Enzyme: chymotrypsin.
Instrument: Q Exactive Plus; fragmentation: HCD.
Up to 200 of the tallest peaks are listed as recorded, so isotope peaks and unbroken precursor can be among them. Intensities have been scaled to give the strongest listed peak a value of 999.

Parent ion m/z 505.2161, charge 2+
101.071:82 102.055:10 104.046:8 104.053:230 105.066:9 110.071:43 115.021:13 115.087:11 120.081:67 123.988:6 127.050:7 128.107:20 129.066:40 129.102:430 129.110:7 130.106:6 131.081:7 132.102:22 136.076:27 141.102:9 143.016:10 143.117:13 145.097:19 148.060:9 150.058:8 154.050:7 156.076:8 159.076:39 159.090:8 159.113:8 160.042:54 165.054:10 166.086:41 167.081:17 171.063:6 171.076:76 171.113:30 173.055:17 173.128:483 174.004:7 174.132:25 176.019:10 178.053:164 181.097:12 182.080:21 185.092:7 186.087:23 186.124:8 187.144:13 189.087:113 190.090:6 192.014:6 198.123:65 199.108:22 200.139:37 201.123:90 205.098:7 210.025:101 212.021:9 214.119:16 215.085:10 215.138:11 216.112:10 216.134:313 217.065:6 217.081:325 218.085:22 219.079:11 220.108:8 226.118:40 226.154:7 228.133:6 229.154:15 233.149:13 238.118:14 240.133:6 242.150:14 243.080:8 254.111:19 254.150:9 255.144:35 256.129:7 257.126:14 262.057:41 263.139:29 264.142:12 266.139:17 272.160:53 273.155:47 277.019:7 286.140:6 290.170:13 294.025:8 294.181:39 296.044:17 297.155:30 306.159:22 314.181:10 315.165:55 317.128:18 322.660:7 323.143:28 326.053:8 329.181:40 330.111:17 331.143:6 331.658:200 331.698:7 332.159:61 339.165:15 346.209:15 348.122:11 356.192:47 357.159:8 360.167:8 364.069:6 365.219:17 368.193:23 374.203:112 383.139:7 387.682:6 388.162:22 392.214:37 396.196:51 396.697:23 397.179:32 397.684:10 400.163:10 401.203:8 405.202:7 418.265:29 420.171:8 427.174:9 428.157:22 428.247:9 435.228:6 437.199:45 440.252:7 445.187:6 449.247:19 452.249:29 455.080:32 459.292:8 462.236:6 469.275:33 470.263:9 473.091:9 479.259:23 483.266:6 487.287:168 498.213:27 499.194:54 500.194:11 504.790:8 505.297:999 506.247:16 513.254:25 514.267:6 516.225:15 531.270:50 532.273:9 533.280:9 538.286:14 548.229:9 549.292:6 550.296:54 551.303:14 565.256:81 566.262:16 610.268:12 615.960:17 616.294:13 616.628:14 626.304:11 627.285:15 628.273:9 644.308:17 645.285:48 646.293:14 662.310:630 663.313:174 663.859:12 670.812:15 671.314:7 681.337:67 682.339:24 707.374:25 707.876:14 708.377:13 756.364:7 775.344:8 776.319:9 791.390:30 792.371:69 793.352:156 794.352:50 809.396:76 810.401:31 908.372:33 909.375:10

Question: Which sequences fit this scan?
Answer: TDMPQMRM
ID confidence: high

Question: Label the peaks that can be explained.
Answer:
m/z 150.06: y1
m/z 306.16: y2
m/z 437.20: y3
m/z 565.26: y4
m/z 662.31: y5
m/z 331.66: y5^2
m/z 793.35: y6
m/z 397.18: y6^2
m/z 908.37: y7
m/z 217.08: b2
m/z 348.12: b3
m/z 420.17: y3-NH3
m/z 548.23: y4-NH3
m/z 645.29: y5-NH3
m/z 323.14: y5-NH3^2
m/z 776.32: y6-NH3
m/z 330.11: b3-H2O
m/z 189.09: a2
m/z 357.16: int(MPQ)
m/z 101.07: imm(Q)
m/z 104.05: imm(M)
m/z 190.09: a2 M+1
m/z 218.09: b2 M+1
m/z 332.16: y5^2 M+1
m/z 397.68: y6^2 M+1
m/z 566.26: y4 M+1
m/z 646.29: y5-NH3 M+1
m/z 663.31: y5 M+1
m/z 794.35: y6 M+1
m/z 909.38: y7 M+1

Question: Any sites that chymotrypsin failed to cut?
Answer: Count: 0.